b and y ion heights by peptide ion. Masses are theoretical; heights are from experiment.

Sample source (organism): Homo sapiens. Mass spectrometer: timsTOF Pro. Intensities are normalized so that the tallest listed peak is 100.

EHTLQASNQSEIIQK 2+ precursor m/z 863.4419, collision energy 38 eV
(267.109 | 100) [b2]
(275.171 | 44) [y2]
(368.156 | 76) [b3]
(388.255 | 50) [y3]
(481.241 | 50) [b4]
(501.340 | 55) [y4]
(609.299 | 69) [b5]
(680.336 | 40) [b6]
(845.473 | 60) [y7]
(959.516 | 85) [y8]
(1046.548 | 37) [y9]
(1117.585 | 43) [y10]
(1225.544 | 40) [b11]

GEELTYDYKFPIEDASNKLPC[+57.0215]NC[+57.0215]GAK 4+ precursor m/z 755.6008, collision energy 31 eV
(316.114 | 74) [b3]
(530.246 | 45) [b5]
(660.313 | 100) [y12^2]
(672.311 | 56) [b11^2]
(806.328 | 30) [y7]
(887.417 | 42) [y16^2]
(919.412 | 31) [y8]
(960.951 | 47) [y17^2]
(1296.099 | 6) [y22^2]

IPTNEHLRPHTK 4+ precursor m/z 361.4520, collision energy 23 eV
(248.160 | 71) [y2]
(312.192 | 46) [b3]
(444.762 | 73) [y7^2]
(482.272 | 40) [y4]
(616.828 | 100) [y10^2]
(638.373 | 6) [y5]
(692.336 | 44) [b6]
(888.516 | 27) [y7]
(1017.559 | 58) [y8]

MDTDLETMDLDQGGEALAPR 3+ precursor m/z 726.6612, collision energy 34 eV
(343.209 | 84) [y3]
(348.122 | 35) [b3]
(456.293 | 100) [y4]
(463.149 | 56) [b4]
(507.254 | 46) [y10^2]
(527.330 | 77) [y5]
(576.233 | 79) [b5]
(656.373 | 23) [y6]
(705.276 | 32) [b6]
(713.394 | 39) [y7]
(737.354 | 27) [y14^2]
(770.416 | 80) [y8]
(806.324 | 32) [b7]
(858.417 | 44) [y16^2]
(898.474 | 74) [y9]
(937.364 | 22) [b8]
(1013.501 | 20) [y10]
(1052.391 | 50) [b9]
(1126.585 | 9) [y11]
(1241.612 | 33) [y12]

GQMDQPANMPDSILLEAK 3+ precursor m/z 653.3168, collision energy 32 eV
(218.150 | 95) [y2]
(317.128 | 64) [b3]
(347.193 | 78) [y3]
(432.155 | 52) [b4]
(460.277 | 67) [y4]
(493.282 | 87) [y9^2]
(558.802 | 77) [y10^2]
(560.213 | 62) [b5]
(573.361 | 75) [y5]
(657.266 | 95) [b6]
(686.445 | 66) [y6]
(699.869 | 44) [y13^2]
(728.303 | 34) [b7]
(773.477 | 44) [y7]
(821.411 | 55) [y15^2]
(842.346 | 49) [b8]
(888.504 | 54) [y8]
(973.387 | 37) [b9]
(985.556 | 100) [y9]
(1230.640 | 42) [y11]
(1272.498 | 33) [b12]
(1398.730 | 7) [y13]

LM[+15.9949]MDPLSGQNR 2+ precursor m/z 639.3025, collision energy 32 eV
(261.127 | 21) [b2]
(392.167 | 21) [b3]
(474.242 | 16) [y4]
(507.194 | 17) [b4]
(561.274 | 12) [y5]
(604.247 | 16) [b5]
(674.358 | 11) [y6]
(717.331 | 17) [b6]
(771.411 | 100) [y7]
(804.363 | 5) [b7]
(886.438 | 20) [y8]
(1017.478 | 19) [y9]
(1164.514 | 5) [y10]